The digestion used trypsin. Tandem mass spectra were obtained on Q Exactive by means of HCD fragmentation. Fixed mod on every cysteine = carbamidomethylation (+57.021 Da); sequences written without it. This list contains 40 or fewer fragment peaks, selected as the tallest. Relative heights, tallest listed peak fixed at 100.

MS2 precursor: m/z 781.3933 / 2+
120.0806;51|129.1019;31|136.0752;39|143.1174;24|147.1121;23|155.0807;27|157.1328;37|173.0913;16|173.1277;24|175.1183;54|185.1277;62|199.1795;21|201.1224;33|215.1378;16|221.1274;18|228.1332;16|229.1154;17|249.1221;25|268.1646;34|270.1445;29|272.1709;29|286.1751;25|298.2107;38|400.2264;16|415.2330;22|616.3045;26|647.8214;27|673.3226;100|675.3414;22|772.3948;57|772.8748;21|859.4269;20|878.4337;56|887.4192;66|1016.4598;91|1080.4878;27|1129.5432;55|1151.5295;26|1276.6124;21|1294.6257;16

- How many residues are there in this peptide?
  It contains 14 residues.

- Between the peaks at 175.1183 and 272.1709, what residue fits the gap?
  The distance between the peaks is 97.0526, which fits the residue mass of proline (P), 97.0528.

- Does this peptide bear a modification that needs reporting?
  No, none.

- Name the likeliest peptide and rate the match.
  LATFLEDVGSEQPR 99%

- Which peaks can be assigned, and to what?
  m/z 175.1183: y1
m/z 272.1709: y2
m/z 400.2264: y3
m/z 616.3045: y5
m/z 673.3226: y6
m/z 772.3948: y7
m/z 887.4192: y8
m/z 1016.4598: y9
m/z 1129.5432: y10
m/z 1276.6124: y11
m/z 185.1277: b2
m/z 286.1751: b3
m/z 268.1646: b3-H2O
m/z 415.2330: b4-H2O
m/z 157.1328: a2
m/z 772.8748: prec-NH3²⁺
m/z 155.0807: AT-H2O internal
m/z 173.0913: AT internal
m/z 221.1274: TF-CO internal
m/z 249.1221: TF internal
m/z 120.0806: imm F